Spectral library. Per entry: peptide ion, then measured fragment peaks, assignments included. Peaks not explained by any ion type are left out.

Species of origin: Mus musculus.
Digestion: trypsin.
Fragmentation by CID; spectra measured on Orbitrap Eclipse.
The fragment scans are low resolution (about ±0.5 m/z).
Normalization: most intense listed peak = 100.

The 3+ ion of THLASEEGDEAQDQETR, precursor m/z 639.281
m/z: 276.16; Int: 69 y2
m/z: 405.27; Int: 36 y3
m/z: 510.22; Int: 25 b5
m/z: 535.21; Int: 64 b10^2+
m/z: 570.74; Int: 100 b11^2+
m/z: 648.28; Int: 86 y5
m/z: 649.27; Int: 23 y5 13C
m/z: 692.22; Int: 58 b13^2+
m/z: 776.28; Int: 56 y6
m/z: 777.38; Int: 28 y6 13C
m/z: 821.30; Int: 56 b15^2+
m/z: 871.34; Int: 41 b16^2+
ID confidence: 99%

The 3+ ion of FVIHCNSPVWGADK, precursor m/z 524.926
m/z: 247.14; Int: 14 b2
m/z: 386.67; Int: 57 y7^2+
m/z: 390.16; Int: 40 y4
m/z: 449.71; Int: 16 b8^2+
m/z: 499.31; Int: 41 b9^2+
m/z: 519.22; Int: 100 precursor-18^3+
m/z: 576.27; Int: 100 y5
m/z: 577.29; Int: 27 y5 13C
m/z: 592.25; Int: 21 b10^2+
m/z: 663.78; Int: 62 y12^2+
m/z: 713.36; Int: 11 y13^2+
m/z: 714.39; Int: 17 b6
m/z: 772.32; Int: 17 y7
m/z: 801.32; Int: 30 b7
m/z: 997.49; Int: 11 b9
ID confidence: 99%